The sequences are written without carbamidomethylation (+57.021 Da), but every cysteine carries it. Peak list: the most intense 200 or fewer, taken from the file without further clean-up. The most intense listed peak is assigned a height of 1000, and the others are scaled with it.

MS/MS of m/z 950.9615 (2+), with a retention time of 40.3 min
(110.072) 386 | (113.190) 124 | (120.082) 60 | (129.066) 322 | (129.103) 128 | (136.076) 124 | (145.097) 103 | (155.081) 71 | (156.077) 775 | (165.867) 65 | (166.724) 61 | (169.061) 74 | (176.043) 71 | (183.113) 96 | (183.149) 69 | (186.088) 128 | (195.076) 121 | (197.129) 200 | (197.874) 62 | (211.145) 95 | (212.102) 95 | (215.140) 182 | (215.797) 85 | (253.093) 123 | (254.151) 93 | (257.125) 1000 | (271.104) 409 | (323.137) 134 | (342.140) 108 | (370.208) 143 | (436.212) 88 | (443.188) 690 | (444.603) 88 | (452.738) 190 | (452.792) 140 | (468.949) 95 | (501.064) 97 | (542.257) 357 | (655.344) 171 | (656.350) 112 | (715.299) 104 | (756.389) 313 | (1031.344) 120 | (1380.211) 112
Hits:
* AGQLTSEEDTLTLVTADH, 0.99
Modifications: none | Chemical formula: C79H129N21O33 | Bonds covered: 10 of 17 | Protein: Intestinal-type alkaline phosphatase (ALPI, P09923) | Species: Homo sapiens | Precursor neutral mass: 1899.908 Da
Marked peaks: {"257.125": "b3", "156.077": "y1", "443.188": "y4", "271.104": "y2", "110.072": "imm(H)", "542.257": "y5", "129.066": "b2", "756.389": "y7", "197.129": "internal LT-H2O", "215.140": "internal LT", "655.344": "y6", "370.208": "b4", "186.088": "internal GQ", "253.093": "y2-H2O", "656.350": "y6 iso1", "342.140": "y3"}

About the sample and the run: Source species: Homo sapiens. Acquired with HCD fragmentation.